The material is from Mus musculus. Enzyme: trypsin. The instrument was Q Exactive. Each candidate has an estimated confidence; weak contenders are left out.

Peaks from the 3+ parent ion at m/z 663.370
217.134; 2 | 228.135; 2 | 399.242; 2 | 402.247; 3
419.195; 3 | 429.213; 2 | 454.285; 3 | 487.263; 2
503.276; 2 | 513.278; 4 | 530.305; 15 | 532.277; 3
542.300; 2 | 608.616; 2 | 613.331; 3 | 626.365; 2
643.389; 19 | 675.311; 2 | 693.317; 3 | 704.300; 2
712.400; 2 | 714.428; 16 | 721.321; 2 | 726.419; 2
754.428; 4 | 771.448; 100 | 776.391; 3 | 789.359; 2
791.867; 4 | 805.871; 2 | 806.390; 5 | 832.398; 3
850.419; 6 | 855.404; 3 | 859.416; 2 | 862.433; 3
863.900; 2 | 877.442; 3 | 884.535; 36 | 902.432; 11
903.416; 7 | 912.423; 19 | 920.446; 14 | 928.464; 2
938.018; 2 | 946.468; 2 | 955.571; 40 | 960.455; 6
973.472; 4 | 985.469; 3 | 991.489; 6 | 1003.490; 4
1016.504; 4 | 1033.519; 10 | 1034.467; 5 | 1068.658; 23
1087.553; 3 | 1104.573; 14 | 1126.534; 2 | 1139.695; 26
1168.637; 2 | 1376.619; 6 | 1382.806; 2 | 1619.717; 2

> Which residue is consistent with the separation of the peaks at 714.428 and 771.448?
The distance between the peaks is 57.020, which fits the residue mass of glycine (G), 57.021.

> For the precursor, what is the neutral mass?
Computed: 1987.088 Da. Method: (m/z − 1.00728) × 3.

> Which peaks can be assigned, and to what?
y3 +NIR (402.247), y4 +Q (530.305), y5 +L (643.389), y6 +A (714.428), y7 +G (771.448), y8 +L (884.535), y9 +A (955.571), y10 +L (1068.658), y11 +A (1139.695), y13 +DK (1382.806), y17++ (938.018), b2 +LN (228.135), b6 (721.321), b8 +KA (920.446), b10 +LA (1104.573), y4-NH3 (513.278), y5-NH3 (626.365), y7-NH3 (754.428), b6-NH3 (704.300), b8-H2O (902.432), b8-NH3 (903.416), b9-NH3 (1016.504), b10-NH3 (1087.553), a6 (693.317), internal-NDKA (429.213)

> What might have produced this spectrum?
LNTYNDKALALGALQNIR
How sure: 99%

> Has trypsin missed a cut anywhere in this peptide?
After K7; 1 in total.